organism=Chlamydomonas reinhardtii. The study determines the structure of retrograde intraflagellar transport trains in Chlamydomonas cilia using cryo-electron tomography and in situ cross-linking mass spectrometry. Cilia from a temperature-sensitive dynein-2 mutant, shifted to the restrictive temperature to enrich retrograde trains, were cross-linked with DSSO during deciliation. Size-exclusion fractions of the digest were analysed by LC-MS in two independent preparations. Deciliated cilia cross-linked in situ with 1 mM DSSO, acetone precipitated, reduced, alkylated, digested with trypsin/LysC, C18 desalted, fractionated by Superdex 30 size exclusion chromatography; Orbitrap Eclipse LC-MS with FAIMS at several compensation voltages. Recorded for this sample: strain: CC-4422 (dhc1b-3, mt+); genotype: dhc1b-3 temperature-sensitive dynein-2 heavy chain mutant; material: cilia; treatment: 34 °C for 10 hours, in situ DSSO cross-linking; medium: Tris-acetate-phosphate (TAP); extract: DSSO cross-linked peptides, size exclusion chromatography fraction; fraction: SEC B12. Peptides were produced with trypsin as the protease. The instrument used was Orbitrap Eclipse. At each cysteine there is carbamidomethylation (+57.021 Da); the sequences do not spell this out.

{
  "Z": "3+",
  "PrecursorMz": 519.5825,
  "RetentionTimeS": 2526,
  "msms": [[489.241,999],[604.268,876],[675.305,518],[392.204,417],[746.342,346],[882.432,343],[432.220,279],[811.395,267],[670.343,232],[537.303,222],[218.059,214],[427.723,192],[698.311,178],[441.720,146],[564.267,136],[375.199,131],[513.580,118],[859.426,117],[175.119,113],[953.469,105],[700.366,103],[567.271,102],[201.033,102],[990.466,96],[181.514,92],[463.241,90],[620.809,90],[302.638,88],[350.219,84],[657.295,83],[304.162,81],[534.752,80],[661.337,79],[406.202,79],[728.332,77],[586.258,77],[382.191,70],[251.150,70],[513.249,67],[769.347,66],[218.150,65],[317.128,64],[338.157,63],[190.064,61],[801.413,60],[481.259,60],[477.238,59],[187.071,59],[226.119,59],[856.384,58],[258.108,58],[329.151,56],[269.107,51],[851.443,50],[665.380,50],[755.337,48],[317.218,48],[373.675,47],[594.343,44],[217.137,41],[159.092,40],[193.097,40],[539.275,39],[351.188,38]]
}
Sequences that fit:
* GCVLHMLAADGGAER (99%)
PTMs: only the fixed ones
Calculated monoisotopic mass: 1555.7235 Da
Share of listed intensity explained: 78%
Bond coverage: 13 of 14
Protein: AAA+ ATPase domain-containing protein (CHLRE_17g747247v5, A0A2K3CS49)
Residues: 310-324
Organism: Chlamydomonas reinhardtii
Residues whose order the peaks leave open: G1-C2
Fragment ions: y1 = 175.119 | y2 = 304.162 | y3 = 375.199 | y4 = 432.220 | y5 = 489.241 | y6 = 604.268 | y6++ = 302.638 | y7 = 675.305 | y7++ = 338.157 | y8 = 746.342 | y8++ = 373.675 | y9 = 859.426 | y10 = 990.466 | y11++ = 564.267 | y12++ = 620.809 | y13++ = 670.343 | b2 = 218.059 | b3 = 317.128 | b5 = 567.271 | b6 = 698.311 | b7 = 811.395 | b7++ = 406.202 | b8 = 882.432 | b8++ = 441.720 | b9 = 953.469 | b9++ = 477.238 | b10++ = 534.752 | y6-H2O = 586.258 | y7-H2O = 657.295 | y7-H2O++ = 329.151 | y8-H2O = 728.332 | y13-H2O++ = 661.337 | a2 = 190.064 | a5 = 539.275 | prec-H2O+++ = 513.580 | int AD = 187.071 | int LH = 251.150 | int AAD = 258.108 | int HM = 269.107 | int VLH = 350.219 | int LHM = 382.191 | int VLHM = 481.259